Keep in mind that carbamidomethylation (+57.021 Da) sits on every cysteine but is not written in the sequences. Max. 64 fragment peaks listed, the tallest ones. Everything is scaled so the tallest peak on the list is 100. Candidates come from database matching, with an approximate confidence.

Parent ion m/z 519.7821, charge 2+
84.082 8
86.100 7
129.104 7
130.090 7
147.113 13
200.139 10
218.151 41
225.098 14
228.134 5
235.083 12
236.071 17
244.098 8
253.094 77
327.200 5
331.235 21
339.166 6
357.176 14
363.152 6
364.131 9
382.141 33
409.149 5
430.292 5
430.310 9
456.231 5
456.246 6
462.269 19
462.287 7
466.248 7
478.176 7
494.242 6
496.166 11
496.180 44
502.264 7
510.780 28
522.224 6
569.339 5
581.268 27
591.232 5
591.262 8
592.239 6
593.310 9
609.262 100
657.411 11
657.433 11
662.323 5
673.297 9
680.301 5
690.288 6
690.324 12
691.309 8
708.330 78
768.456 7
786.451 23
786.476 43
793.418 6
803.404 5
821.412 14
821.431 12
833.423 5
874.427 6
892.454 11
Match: DHENIVIAK (very strong, 99%)
Mods: none
Elemental formula: C45H75N13O15
Error: -0.9 ppm
Matched intensity: 77%
Bond coverage: 8 of 8
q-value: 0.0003
Protein match: Protein disulfide-isomerase (P4HB, P07237)
Precursor neutral mass: 1037.550 Da
Order taken from the database: none
Explained peaks:
- imm(K-NH3), 84.082
- y1-H2O, 129.104
- y1, 147.113
- y2-H2O, 200.139
- y2, 218.151
- a2, 225.098
- int. NI, 228.134
- b2-H2O, 235.083
- b2, 253.094
- y3, 331.235
- int. ENI-H2O, 339.166
- int. ENI, 357.176
- b3-H2O, 364.131
- b3, 382.141
- y4, 430.310
- int. ENIV, 456.246
- y8²⁺, 462.269
- b4-H2O, 478.176
- b4, 496.180
- prec-H2O²⁺, 510.780
- a5, 581.268
- b5-H2O, 591.262
- b5-NH3, 592.239
- b5, 609.262
- y6, 657.433
- b6-H2O, 690.324
- b6-NH3, 691.309
- b6, 708.330
- y7-H2O, 768.456
- y7, 786.476
- a7, 793.418
- b7-H2O, 803.404
- b7, 821.412
- b8, 892.454

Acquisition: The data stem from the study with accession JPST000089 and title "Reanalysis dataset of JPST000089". Source species: Homo sapiens. Experimental condition: strain: TIG-120; material: dermal fibroblast cells. The protein sample was treated with trypsin for digestion. The mass spectrometer used for acquisition was TripleTOF 5600.